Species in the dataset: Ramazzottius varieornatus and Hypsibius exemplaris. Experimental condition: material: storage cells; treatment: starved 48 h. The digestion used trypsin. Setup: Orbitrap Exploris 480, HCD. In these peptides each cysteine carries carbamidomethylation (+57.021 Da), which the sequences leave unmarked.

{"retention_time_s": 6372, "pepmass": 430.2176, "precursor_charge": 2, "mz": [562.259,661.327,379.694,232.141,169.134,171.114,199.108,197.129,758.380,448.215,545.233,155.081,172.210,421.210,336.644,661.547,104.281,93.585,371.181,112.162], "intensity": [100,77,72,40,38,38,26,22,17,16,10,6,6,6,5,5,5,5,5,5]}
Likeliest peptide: TPVNTDGR - almost certain, 99%
PTMs: none
Chemical formula: C34H58N12O14
Calculated mass: 858.4195 Da
Mass error: +1.3 ppm
Intensity explained: 92%
Protein match: Vitellogenin (RvY_01073-1, A0A1D1UL42)
Protein positions: 770-777
Protein's organism: Ramazzottius varieornatus
Measured neutral mass: 858.421 Da
Cleavage: one end was not made by the enzyme
Order taken from the database: T5-D6, G7-R8
Marked peaks:
int PV-CO 169.134
a2 171.114
int PV 197.129
b2 199.108
y2 232.141
y7-NH3++ 371.181
y7++ 379.694
precursor-H2O++ 421.210
y4 448.215
y5-NH3 545.233
y5 562.259
y6 661.327
y7 758.380